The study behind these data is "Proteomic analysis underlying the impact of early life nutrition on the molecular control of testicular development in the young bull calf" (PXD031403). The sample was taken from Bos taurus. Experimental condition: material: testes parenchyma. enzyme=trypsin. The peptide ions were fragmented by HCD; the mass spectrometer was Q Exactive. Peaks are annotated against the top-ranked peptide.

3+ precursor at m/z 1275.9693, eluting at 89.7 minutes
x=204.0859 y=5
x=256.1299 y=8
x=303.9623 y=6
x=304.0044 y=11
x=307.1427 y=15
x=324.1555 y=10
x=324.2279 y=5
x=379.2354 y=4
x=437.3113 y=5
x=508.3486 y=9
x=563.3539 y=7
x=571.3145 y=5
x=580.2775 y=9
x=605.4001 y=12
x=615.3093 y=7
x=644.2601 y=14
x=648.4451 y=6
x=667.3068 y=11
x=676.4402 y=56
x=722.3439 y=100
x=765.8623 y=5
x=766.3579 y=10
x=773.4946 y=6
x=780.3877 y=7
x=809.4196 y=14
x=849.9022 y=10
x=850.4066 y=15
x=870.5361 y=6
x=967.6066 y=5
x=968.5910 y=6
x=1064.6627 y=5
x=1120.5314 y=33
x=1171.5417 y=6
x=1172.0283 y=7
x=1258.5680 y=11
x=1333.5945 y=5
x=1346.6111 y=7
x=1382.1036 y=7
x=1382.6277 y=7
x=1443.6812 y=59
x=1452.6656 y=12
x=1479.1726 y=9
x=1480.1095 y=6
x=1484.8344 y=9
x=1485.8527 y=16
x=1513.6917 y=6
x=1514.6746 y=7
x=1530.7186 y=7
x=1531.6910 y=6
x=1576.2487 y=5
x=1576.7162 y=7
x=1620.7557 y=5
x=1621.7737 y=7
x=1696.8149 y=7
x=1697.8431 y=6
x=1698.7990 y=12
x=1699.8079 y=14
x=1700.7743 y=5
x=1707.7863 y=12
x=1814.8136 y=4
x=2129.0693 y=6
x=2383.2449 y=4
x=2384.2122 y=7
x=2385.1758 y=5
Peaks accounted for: 307.1427 is y2, 580.2775 is y5, 667.3068 is y6, 780.3877 is y7, 1120.5314 is y10, 1346.6111 is y12, 1443.6812 is y13, 722.3439 is y13²⁺, 1530.7186 is y14, 765.8623 is y14²⁺, 1698.7990 is y16, 849.9022 is y16²⁺, 1171.5417 is y22²⁺, 563.3539 is b6, 676.4402 is b7, 773.4946 is b8, 870.5361 is b9, 967.6066 is b10, 1064.6627 is b11, 1484.8344 is b15, 2383.2449 is b24, 1513.6917 is y14-NH3, 648.4451 is a7, 256.1299 is internal PAS, 324.1555 is internal PPE, 324.2279 is internal PLL, 379.2354 is internal PAPL, 437.3113 is internal PLLL, 605.4001 is internal PAPLLL, 850.4066 is y16²⁺ M+1, 1699.8079 is y16 M+1
Peptide: APAPLLLPPPPPPPEPQSSEDPASPPEPQDLSSSVC[Carbamidomethyl]K, high, 90%
Modifications: carbamidomethylation on C36; Chemical formula: C170H265N41O57S; Calculated mass: 3824.8819 Da; Share of listed intensity explained: 65%; Species: Bos taurus; Neutral mass: 3824.886 Da; Order not shown by the fragments: A1-L6, P12-E15, P16-D21, P22-A23, P26-E27, P28-D30, S33-V35, C36-K37